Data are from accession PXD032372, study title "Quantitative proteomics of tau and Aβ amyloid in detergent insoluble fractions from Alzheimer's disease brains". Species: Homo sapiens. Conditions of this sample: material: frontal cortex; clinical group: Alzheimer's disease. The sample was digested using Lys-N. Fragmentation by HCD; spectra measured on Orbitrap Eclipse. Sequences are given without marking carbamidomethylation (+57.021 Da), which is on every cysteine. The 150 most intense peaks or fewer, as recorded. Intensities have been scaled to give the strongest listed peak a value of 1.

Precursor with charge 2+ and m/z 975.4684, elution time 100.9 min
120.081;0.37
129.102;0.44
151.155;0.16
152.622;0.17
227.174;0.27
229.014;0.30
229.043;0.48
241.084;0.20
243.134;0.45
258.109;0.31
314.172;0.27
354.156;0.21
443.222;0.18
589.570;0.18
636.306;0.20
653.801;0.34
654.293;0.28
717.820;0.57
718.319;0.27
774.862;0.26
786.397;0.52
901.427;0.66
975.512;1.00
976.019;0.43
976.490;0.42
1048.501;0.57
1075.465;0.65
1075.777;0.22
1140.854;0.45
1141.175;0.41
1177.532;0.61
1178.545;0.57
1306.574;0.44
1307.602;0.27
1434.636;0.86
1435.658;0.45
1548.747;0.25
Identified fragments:
b12	1434.64
b8	901.43
b10	1177.53
b10 M+1	1178.55
b9	1048.50
b12++	717.82
b7	786.40
int LE	243.13
b11	1306.57
immonium F	120.08
int EQ	258.11
int LEA	314.17
b12++ M+1	718.32
int IL	227.17
b4	443.22
Putative peptide: KQADETLDFEEQILEAA (probable)
Elemental formula: C84H132N20O33 | Calculated mass: 1948.9266 Da | Observed mass: 1948.922 Da